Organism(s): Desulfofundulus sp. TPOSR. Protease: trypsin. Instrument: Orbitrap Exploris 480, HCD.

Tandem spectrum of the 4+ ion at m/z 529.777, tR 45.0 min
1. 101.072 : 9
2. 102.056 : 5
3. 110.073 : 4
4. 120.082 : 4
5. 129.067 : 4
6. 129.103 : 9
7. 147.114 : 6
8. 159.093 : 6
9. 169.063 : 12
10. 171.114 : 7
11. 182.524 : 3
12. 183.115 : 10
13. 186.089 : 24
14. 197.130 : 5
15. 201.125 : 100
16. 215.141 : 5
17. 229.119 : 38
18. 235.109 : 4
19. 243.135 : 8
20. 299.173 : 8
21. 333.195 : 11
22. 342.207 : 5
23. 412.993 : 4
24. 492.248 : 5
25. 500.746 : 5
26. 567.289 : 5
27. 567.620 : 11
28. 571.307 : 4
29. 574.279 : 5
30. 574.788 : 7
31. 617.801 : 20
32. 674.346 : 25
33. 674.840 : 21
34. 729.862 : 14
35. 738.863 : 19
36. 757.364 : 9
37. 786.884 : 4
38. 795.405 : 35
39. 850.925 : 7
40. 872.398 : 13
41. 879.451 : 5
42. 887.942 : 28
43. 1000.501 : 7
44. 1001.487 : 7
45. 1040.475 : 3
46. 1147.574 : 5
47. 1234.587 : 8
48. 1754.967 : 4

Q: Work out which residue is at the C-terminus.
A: Lysine, K.

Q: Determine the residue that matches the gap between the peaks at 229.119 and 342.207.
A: Delta = 113.088; match: leucine or isoleucine (L/I) (residue mass 113.084).

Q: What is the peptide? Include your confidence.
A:
1. DLLGQLELSFKDGETHWK | 99%

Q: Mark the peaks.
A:
147.114	y1
333.195	y2
571.307	y4
757.364	y6
872.398	y7
1000.501	y8
500.746	y8 2+
1147.574	y9
574.279	y9 2+
1234.587	y10
617.801	y10 2+
674.346	y11 2+
738.863	y12 2+
795.405	y13 2+
887.942	y15 2+
229.119	b2
342.207	b3
129.103	y1-H2O
729.862	y12-H2O 2+
786.884	y13-NH3 2+
850.925	y14-NH3 2+
879.451	y15-NH3 2+
201.125	a2
171.114	int LG
186.089	int GQ
215.141	int LE-CO
235.109	int SF
243.135	int LE
299.173	int LGQ
101.072	immonium Q
102.056	immonium E
110.073	immonium H
120.082	immonium F
159.093	immonium W

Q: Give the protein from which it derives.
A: Dissimilatory sulfite reductase alpha subunit (SAMN02745219_00872, A0A1M6D9M2, Desulfofundulus thermosubterraneus), residues 83 to 100.

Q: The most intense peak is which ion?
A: The peak at m/z 201.125 belongs to a2, i.e. the first 2 residues (DL), charge 1+, minus CO.

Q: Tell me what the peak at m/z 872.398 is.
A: m/z 872.398 is y7: the last 7 residues (DGETHWK), charge 1+.